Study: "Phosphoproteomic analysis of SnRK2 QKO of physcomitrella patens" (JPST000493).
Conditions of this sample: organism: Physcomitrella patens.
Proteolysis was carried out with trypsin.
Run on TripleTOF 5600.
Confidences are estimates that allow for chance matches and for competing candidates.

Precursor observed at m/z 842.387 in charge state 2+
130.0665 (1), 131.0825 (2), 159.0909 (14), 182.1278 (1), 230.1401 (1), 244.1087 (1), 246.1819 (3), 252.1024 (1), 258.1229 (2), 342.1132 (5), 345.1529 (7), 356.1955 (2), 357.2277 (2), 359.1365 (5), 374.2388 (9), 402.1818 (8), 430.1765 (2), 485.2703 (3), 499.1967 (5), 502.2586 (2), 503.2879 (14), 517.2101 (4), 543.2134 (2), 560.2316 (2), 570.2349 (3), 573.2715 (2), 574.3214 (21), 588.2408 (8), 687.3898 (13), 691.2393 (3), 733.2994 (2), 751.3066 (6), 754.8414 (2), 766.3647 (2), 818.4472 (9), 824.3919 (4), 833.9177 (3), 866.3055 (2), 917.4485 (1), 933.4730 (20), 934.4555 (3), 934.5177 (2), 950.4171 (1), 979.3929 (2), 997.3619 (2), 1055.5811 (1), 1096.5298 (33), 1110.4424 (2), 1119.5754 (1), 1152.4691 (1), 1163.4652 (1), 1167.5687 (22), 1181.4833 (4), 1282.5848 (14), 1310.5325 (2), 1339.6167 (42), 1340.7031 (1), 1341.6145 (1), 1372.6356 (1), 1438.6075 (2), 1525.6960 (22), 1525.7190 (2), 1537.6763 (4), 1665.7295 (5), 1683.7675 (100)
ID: SAWGDAYDMLAEQVK
Posterior probability: 0.99
Close rivals: none found
Elemental formula: C74H110N18O25S | Explained intensity: 83% | Cleavages seen: 13 of 14 | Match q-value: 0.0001 | Observed mass: 1682.759 Da
Labelled peaks: 246.1819 y2 | 374.2388 y3 | 503.2879 y4 | 574.3214 y5 | 818.4472 y7 | 933.4730 y8 | 1096.5298 y9 | 1167.5687 y10 | 1282.5848 y11 | 1339.6167 y12 | 1525.6960 y13 | 345.1529 b3 | 402.1818 b4 | 517.2101 b5 | 588.2408 b6 | 751.3066 b7 | 997.3619 b9 | 1110.4424 b10 | 1181.4833 b11 | 1310.5325 b12 | 1438.6075 b13 | 1537.6763 b14 | 485.2703 y4-H2O | 754.8414 y13-NH3 2+ | 499.1967 b5-H2O | 570.2349 b6-H2O | 733.2994 b7-H2O | 1163.4652 b11-H2O | 131.0825 a2 | 1683.7675 p | 244.1087 int(WG) | 258.1229 int(AW) | 359.1365 int(WGD) | 159.0909 immonium W